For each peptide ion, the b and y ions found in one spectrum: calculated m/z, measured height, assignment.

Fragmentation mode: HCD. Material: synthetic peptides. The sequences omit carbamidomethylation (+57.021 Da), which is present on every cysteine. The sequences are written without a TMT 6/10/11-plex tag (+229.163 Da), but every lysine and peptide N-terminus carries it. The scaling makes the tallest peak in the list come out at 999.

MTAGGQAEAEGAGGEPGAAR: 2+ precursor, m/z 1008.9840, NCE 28
(175.119;190) [y1]
(246.156;40) [y2]
(317.193;20) [y3]
(361.211;340) [b1]
(462.258;230) [b2]
(471.267;999) [y5]
(533.295;270) [b3]
(590.317;110) [b4]
(647.338;90) [b5]
(657.331;60) [y7]
(714.353;110) [y8]
(775.397;170) [b6]
(785.390;40) [y9]
(842.411;380) [y10]
(846.434;120) [b7]
(971.454;110) [y11]
(975.477;350) [b8]
(1042.491;300) [y12]
(1046.514;130) [b9]
(1171.534;90) [y13]
(1175.556;300) [b10]
(1232.578;40) [b11]
(1242.571;130) [y14]
(1303.615;90) [b12]
(1360.636;30) [b13]
(1417.658;40) [b14]
(1427.651;70) [y16]
(1484.672;130) [y17]
(1546.701;350) [b15]
(1555.710;100) [y18]
(1656.757;100) [y19]

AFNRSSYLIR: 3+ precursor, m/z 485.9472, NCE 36
(175.119;999) [y1]
(282.679;10) [y4²⁺]
(288.203;140) [y2]
(301.207;310) [b1]
(359.714;180) [b4²⁺]
(401.287;240) [y3]
(403.230;20) [b5²⁺]
(446.746;180) [b6²⁺]
(447.761;40) [y7²⁺]
(448.276;330) [b2]
(504.783;30) [y8²⁺]
(528.277;589) [b7²⁺]
(562.319;190) [b3]
(564.350;250) [y4]
(578.317;90) [y9²⁺]
(584.819;639) [b8²⁺]
(641.361;230) [b9²⁺]
(738.414;440) [y6]
(892.484;10) [b6]
(1055.547;80) [b7]
(1168.631;60) [b8]

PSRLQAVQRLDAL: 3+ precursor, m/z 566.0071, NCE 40
(132.102;558) [y1]
(203.139;323) [y2]
(285.682;529) [b3²⁺]
(342.224;59) [b4²⁺]
(406.253;264) [b5²⁺]
(414.255;323) [b2]
(441.772;500) [b6²⁺]
(491.306;999) [b7²⁺]
(555.335;940) [b8²⁺]
(587.351;176) [y5]
(633.386;264) [b9²⁺]
(685.399;118) [y12²⁺]
(689.928;59) [b10²⁺]
(715.410;587) [y6]
(814.478;411) [y7]
(882.536;88) [b6]
(885.515;646) [y8]
(981.604;59) [b7]
(1013.574;264) [y9]
(1126.658;147) [y10]